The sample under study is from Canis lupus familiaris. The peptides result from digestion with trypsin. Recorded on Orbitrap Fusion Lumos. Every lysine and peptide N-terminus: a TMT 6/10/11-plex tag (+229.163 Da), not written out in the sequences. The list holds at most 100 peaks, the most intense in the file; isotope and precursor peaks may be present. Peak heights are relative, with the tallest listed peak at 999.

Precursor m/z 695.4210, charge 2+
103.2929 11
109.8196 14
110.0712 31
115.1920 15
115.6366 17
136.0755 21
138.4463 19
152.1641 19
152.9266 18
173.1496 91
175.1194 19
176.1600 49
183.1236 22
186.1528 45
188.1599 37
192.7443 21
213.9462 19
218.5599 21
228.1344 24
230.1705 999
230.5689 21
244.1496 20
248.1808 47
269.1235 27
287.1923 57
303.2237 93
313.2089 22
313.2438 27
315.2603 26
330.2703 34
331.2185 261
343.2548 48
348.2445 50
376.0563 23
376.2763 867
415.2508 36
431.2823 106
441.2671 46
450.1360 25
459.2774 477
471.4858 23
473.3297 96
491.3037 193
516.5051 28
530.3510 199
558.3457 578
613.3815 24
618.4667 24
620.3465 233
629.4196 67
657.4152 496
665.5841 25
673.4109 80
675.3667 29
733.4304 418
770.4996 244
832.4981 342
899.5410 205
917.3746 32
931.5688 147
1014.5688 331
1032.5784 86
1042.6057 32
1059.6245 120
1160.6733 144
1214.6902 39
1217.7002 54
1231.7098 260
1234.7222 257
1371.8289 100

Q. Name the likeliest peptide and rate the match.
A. TQVVLEDK
How sure: confident

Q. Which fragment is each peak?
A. [(228.1344, "QV internal"), (230.1705, "whole tag"), (303.2237, "a1"), (331.2185, "b1"), (376.2763, "y1"), (431.2823, "a2"), (441.2671, "b2-H2O"), (459.2774, "b2"), (491.3037, "y2"), (530.3510, "a3"), (558.3457, "b3"), (620.3465, "y3"), (629.4196, "a4"), (657.4152, "b4"), (733.4304, "y4"), (770.4996, "b5"), (832.4981, "y5"), (899.5410, "b6"), (931.5688, "y6"), (1014.5688, "b7"), (1042.6057, "y7-NH3"), (1059.6245, "y7")]

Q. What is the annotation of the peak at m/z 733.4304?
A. Peak m/z 733.4304 -> y4: the last 4 residues (LEDK), charge 1+.

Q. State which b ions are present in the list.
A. b1, b2, b3, b4, b5, b6 and b7.

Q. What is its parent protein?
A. Actin filament-associated protein 1 (AFAP1, A0A8I3RWF1), residues 717 to 724; the same sequence is also encoded elsewhere (other genes: 3).